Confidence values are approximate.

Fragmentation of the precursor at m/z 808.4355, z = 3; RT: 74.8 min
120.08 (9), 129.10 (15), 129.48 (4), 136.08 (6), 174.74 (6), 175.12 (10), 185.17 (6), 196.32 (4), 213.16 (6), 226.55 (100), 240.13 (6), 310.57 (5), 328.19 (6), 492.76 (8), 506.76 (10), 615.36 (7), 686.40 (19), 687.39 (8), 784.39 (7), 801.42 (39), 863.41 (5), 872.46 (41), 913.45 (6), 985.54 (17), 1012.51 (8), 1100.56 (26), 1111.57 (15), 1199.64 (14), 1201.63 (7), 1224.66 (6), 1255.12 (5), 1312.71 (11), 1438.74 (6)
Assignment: EKVGEQNQVVIVDLADANNVLR
Probability correct: 98%
Calculated mass: 2422.2816 Da | Precursor mass error: +1.3 ppm | Intensity explained: 58% | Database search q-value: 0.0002 | From protein: Clathrin heavy chain (DAEQUDRAFT_724880, A0A165RHC5) | Order not fixed by the main ion series: E1-Q8, N18-L21
Fragment assignments: 175.12 is y1, 615.36 is y5, 686.40 is y6, 801.42 is y7, 872.46 is y8, 985.54 is y9, 1100.56 is y10, 1199.64 is y11, 1312.71 is y12, 913.45 is b8, 1012.51 is b9, 506.76 is b9(2+), 1111.57 is b10, 1224.66 is b11, 1438.74 is b13, 784.39 is y7-NH3, 240.13 is b2-H2O, 185.17 is internal-VI-CO, 213.16 is internal-VI

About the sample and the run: Species sampled: Fomitopsis pinicola. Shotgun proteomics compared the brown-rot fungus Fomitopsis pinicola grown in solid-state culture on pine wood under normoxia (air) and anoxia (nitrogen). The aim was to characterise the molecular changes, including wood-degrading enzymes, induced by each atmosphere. Protease used: trypsin. What were the spectra measured on? Orbitrap Exploris 480.